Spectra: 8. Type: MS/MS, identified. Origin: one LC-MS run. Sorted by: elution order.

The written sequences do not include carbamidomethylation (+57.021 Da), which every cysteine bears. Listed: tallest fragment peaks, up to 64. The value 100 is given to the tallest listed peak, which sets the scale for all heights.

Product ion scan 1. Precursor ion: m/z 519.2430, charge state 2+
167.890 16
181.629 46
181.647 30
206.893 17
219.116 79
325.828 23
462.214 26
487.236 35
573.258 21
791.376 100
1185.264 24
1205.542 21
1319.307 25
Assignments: 462.214 y4, 791.376 y7 +TVE, 573.258 y5-H2O, 219.116 a2
Interpretation: M[Oxidation]VTVEEADK
Reliability: probable
Next best: none found
Formula: C42H72N10O18S
Source protein: GPI transamidase component GPI16 (GPI16, P38875)

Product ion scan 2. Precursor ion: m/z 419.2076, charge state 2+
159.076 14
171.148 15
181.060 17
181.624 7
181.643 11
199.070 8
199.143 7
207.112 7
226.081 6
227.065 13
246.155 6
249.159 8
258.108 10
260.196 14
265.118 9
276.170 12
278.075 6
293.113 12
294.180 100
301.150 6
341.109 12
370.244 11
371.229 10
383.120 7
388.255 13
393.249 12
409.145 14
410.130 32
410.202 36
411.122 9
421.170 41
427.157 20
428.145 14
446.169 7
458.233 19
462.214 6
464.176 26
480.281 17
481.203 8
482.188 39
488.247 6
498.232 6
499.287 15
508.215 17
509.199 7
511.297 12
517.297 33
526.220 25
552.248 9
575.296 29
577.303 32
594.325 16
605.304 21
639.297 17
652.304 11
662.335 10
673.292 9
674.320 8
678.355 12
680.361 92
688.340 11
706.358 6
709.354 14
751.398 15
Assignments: 294.180 y2 +FK, 393.249 y3 +V, 480.281 y4 +S, 594.325 y5 +N, 709.354 y6 +D, 276.170 y2-H2O, 577.303 y5-NH3, 226.081 b2-H2O, 227.065 b2-NH3, 341.109 b3-NH3, 427.157 b4-H2O, 526.220 b5-H2O, 673.292 b6-H2O, 410.202 precursor-H2O++, 301.150 internal-NSV
Interpretation: QDNSVFK
Reliability: confident
Next best: none found
Formula: C36H56N10O13
Source protein: Cell division control protein 3 (CDC3, P32457)

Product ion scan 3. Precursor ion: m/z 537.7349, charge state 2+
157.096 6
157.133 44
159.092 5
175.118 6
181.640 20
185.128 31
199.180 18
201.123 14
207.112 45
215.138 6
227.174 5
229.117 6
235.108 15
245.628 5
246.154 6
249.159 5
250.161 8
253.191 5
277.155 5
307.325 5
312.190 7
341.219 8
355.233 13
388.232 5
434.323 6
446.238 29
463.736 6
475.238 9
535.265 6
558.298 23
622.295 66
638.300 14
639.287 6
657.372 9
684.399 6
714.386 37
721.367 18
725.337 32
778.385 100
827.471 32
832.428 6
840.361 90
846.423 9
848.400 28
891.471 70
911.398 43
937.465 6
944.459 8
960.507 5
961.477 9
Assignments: 175.118 y1 +R, 475.238 y3 +NW, 638.300 y4 +Y, 725.337 y5 +S, 840.361 y6 +D, 911.398 y7 +A, 235.108 b2 +YA, 207.112 a2, 159.092 imm(W)
Interpretation: YADSYNWR
Reliability: confident
Next best: none found
Formula: C49H63N13O15
Source protein: Probable metabolite transport protein YBR241C (YBR241C, P38142)

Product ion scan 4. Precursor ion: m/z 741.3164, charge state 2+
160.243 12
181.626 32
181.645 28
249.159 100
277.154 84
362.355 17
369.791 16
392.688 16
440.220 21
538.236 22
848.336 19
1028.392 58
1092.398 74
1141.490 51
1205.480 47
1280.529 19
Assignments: 538.236 y4, 848.336 y6 +YM[Oxidation], 1092.398 y8 +DE, 1205.480 y9 +I, 277.154 b2 +YL, 1141.490 y9-CH4SO, 249.159 a2
Interpretation: YLIDEYM[Oxidation]M[Oxidation]ESR
Reliability: probable
Next best: none found
Formula: C63H96N14O23S2
Source protein: Triacylglycerol lipase 4 (TGL4, P36165)

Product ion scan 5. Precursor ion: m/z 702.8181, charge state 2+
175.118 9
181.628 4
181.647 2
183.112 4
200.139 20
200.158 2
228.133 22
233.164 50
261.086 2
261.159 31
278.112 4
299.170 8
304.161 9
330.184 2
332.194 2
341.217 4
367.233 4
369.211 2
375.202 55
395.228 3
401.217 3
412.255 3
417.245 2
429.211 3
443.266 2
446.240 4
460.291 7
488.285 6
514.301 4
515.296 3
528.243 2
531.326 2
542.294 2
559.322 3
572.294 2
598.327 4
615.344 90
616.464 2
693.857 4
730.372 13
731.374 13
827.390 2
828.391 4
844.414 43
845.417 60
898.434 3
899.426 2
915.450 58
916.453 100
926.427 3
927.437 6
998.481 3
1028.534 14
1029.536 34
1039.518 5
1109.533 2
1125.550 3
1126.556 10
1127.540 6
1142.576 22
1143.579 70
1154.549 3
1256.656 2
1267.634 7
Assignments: 927.437 y7, 998.481 y8 +A, 1127.540 y9 +E, 278.112 b2 +YN, 1109.533 y9-H2O, 261.086 b2-NH3
Interpretation: YNEADEFFIEK
Reliability: probable
Next best: none found
Formula: C65H89N13O22
Source protein: Vacuolar protein sorting-associated protein 5 (VPS5, Q92331)

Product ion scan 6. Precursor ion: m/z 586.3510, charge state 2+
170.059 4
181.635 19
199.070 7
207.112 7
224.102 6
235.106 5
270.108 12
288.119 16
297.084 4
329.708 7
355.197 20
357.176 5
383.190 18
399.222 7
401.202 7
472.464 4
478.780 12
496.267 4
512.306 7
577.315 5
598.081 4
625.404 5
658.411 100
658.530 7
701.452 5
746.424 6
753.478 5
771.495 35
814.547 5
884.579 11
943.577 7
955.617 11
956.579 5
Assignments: 658.411 y6, 329.708 y6++, 771.495 y7 +L, 884.579 y8 +L, 955.617 y9 +A, 288.119 b3 +ESA, 401.202 b4 +L, 753.478 y7-H2O, 199.070 b2-H2O, 270.108 b3-H2O, 383.190 b4-H2O, 399.222 internal-LPTS, 512.306 internal-PTSII
Interpretation: ESALLPTSIIK
Reliability: probable
Next best: none found
Formula: C53H94N12O17
Source protein: SVP1-like protein 2 (HSV2, P50079)

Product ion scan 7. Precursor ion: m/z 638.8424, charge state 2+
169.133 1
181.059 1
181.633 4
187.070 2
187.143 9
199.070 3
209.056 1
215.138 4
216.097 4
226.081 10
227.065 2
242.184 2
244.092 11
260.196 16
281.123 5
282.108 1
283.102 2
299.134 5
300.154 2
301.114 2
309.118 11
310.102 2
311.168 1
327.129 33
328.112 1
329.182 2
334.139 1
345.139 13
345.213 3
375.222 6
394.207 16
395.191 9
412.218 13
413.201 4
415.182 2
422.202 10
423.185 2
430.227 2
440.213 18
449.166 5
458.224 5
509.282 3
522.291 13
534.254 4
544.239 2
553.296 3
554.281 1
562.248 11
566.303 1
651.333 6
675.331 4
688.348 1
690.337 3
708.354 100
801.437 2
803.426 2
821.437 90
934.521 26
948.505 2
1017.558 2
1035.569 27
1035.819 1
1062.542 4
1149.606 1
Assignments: 345.213 y3 +PTK, 688.348 y6 +DDL, 801.437 y7 +L, 948.505 y8 +F, 1062.542 y9 +N, 215.138 b2 +TL, 329.182 b3 +N, 311.168 b3-H2O, 187.143 a2
Interpretation: TLNFLDDLPTK
Reliability: probable
Next best: none found
Formula: C58H93N13O19
Source protein: Protein kinase-like protein SCY1 (SCY1, P53009)

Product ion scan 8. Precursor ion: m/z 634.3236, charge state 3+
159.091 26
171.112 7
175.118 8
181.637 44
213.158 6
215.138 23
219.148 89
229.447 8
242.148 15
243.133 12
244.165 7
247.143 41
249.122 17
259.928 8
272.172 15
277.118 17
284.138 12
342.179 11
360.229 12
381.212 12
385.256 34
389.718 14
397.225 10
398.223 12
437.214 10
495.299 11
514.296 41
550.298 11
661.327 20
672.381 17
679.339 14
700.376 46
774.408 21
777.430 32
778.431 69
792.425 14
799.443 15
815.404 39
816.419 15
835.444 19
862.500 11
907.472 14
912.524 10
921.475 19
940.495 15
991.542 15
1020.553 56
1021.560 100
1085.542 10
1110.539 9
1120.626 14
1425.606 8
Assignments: 175.118 y1 +R, 272.172 y2 +P, 385.256 y3 +L, 514.296 y4 +E, 700.376 y5 +W, 815.404 y6 +D, 243.133 b2 +EI, 550.298 b5 +LGH, 679.339 b6 +E, 792.425 b7 +I, 342.179 y5-NH3++, 661.327 b6-H2O, 774.408 b7-H2O, 921.475 b8-H2O, 215.138 a2, 437.214 internal-LGHE, 159.091 imm(W)
Interpretation: EILGHEIFFDWELPR
Reliability: confident
Next best: none found
Formula: C91H129N21O24
Source protein: Isocitrate lyase (ICL1, P28240)

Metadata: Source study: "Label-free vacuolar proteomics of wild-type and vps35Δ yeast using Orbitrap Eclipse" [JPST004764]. The sample material stems from Saccharomyces cerevisiae. Recorded for this sample: strain: BY4741; material: isolated vacuoles; genotype: wild type; time: stationary phase. Digest: trypsin. Fragmentation: HCD; instrument: Orbitrap Eclipse.